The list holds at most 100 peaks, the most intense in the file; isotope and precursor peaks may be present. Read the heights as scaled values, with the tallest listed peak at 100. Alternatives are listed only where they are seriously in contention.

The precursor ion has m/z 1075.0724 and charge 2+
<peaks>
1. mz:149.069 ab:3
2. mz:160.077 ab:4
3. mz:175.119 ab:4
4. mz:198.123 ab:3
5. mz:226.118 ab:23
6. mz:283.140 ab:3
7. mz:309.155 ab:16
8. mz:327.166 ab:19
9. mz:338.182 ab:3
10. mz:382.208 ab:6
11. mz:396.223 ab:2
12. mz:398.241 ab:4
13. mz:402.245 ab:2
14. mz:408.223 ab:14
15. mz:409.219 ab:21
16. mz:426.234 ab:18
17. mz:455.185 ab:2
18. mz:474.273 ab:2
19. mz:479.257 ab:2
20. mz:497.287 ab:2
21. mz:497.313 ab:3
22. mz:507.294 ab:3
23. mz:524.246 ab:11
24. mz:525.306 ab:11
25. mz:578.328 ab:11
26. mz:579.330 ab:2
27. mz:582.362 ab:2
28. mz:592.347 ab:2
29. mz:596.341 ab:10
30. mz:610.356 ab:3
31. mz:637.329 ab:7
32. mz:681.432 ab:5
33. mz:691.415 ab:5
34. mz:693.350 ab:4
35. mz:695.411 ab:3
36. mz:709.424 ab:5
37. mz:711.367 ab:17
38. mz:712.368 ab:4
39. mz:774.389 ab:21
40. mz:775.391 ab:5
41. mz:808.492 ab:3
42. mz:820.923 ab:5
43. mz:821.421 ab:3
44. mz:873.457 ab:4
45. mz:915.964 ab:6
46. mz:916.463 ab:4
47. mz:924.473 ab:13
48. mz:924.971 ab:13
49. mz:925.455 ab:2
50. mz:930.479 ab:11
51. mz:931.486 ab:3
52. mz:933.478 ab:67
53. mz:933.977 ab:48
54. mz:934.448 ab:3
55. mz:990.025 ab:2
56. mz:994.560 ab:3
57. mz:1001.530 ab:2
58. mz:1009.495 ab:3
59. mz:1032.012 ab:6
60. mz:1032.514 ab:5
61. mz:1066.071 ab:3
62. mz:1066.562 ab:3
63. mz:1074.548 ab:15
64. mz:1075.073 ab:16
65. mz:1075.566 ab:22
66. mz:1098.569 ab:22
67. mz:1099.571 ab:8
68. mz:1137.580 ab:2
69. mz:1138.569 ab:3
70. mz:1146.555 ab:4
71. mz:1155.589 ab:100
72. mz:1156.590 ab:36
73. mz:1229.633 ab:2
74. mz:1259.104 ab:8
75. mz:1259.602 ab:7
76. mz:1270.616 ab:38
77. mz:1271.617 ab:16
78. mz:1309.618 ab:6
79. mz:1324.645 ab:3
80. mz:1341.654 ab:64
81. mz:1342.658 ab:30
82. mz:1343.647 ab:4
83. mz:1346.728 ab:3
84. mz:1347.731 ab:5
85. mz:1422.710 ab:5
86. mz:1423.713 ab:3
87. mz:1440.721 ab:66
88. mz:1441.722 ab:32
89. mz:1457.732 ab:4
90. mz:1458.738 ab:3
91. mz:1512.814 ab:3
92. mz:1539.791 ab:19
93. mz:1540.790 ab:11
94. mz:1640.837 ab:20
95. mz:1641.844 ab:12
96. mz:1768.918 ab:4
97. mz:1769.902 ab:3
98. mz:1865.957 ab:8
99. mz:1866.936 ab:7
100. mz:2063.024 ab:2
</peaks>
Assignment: LGIPQTVVADGPAGVHIDAYR
Posterior probability: 99%
Modified residues: none; Protein: Exo-1,4-beta glucosidase (PBR_0352, D8DY03)
Fragment matches: 175.12 [y1], 198.12 [PQ-CO internal], 226.12 [PQ internal], 283.14 [GPAG internal], 309.16 [PQT-H2O internal], 327.17 [PQT internal], 338.18 [y2], 396.22 [GIPQ internal], 409.22 [y3], 426.23 [PQTV internal], 524.25 [y4], 525.31 [PQTVV internal], 582.36 [a6], 592.35 [b6-H2O], 596.34 [PQTVVA internal], 610.36 [b6], 637.33 [y5], 681.43 [a7], 691.42 [b7-H2O], 709.42 [b7], 774.39 [y6], 775.39 [y6 M+1], 808.49 [b8], 820.92 [y16^2], 821.42 [y16^2 M+1], 873.46 [y7], 924.47 [y18-H2O^2], 924.97 [y18-H2O^2 M+1], 930.48 [y8], 931.49 [y8 M+1], 933.48 [y18^2], 933.98 [y18^2 M+1], 990.03 [y19^2], 994.56 [b10], 1066.07 [p-H2O^2], 1075.07 [p^2], 1075.57 [p^2 M+1], 1098.57 [y10], 1099.57 [y10 M+1], 1137.58 [y11-H2O], 1138.57 [y11-NH3], 1155.59 [y11], 1156.59 [y11 M+1], 1270.62 [y12], 1271.62 [y12 M+1], 1341.65 [y13], 1342.66 [y13 M+1], 1422.71 [y14-H2O], 1423.71 [y14-H2O M+1], 1440.72 [y14], 1441.72 [y14 M+1], 1512.81 [b16], 1539.79 [y15], 1540.79 [y15 M+1], 1640.84 [y16], 1641.84 [y16 M+1], 1865.96 [y18]

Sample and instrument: The biological material was derived from Segatella baroniae B14. Prevotella bryantii B14 was grown anaerobically with or without monensin (ethanol vehicle control) and sampled over 72 h for label-free proteomics. The design compares monensin-treated and control cultures across time points, with triplicate cultures. The sample: strain: B14; material: cells; medium: M2-B. Proteins were subjected to digestion with trypsin. Instrument and fragmentation method: Q Exactive HF, HCD.